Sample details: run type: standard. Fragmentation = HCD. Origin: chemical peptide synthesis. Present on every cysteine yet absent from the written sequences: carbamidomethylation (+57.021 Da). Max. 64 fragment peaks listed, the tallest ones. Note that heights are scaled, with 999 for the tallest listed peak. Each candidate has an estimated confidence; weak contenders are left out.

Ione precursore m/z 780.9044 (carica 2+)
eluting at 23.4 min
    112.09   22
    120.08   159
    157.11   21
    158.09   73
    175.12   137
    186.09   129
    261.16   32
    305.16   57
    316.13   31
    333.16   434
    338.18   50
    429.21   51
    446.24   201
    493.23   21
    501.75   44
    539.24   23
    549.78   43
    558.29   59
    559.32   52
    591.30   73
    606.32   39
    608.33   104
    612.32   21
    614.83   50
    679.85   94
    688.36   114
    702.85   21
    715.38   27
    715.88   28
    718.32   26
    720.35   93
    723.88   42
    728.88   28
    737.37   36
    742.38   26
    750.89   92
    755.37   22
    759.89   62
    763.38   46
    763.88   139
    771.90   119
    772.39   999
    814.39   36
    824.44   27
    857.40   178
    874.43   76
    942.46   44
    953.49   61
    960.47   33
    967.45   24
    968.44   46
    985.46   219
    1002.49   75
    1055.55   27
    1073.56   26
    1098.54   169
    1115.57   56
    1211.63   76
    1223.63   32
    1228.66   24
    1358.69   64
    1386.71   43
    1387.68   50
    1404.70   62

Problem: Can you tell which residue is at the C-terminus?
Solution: Arginine, written R.

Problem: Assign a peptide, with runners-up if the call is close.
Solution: {"NAFLIQHENRYR": "99%"}

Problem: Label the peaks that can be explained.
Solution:
772.39 → parent-NH3++
333.16 → b3
985.46 → y7-NH3
446.24 → b4
857.40 → y6-NH3
1098.54 → y8-NH3
120.08 → imm(F)
175.12 → y1
186.09 → b2
771.90 → parent-H2O++
688.36 → y10++
608.33 → y4
679.85 → y10-NH3++
720.35 → y5-NH3
1211.63 → y9-NH3
874.43 → y6
1002.49 → y7
591.30 → y4-NH3
158.09 → a2
1358.69 → y10-NH3
953.49 → b8
558.29 → y8++
305.16 → a3
1115.57 → y8
559.32 → b5
429.21 → b4-NH3
338.18 → y2
614.83 → y9++
501.75 → y7++
549.78 → y8-NH3++
1386.71 → b11
723.88 → y11++
606.32 → y9-NH3++
737.37 → y5
261.16 → int(FL)
1223.63 → b10
316.13 → b3-NH3
715.88 → y11-NH3++ isotope
715.38 → y11-NH3++
824.44 → b7
1228.66 → y9
112.09 → imm(R-NH3)
493.23 → y7-NH3++
612.32 → b10++
157.11 → y1-H2O

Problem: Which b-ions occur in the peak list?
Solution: b2, b3, b4, b5, b7, b8, b10 and b11.

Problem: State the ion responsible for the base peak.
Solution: That peak, m/z 772.39, is parent-NH3++: the whole peptide after loss of ammonia.

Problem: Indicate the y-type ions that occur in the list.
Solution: y1, y2, y4, y5, y6, y7, y8, y9, y10 and y11.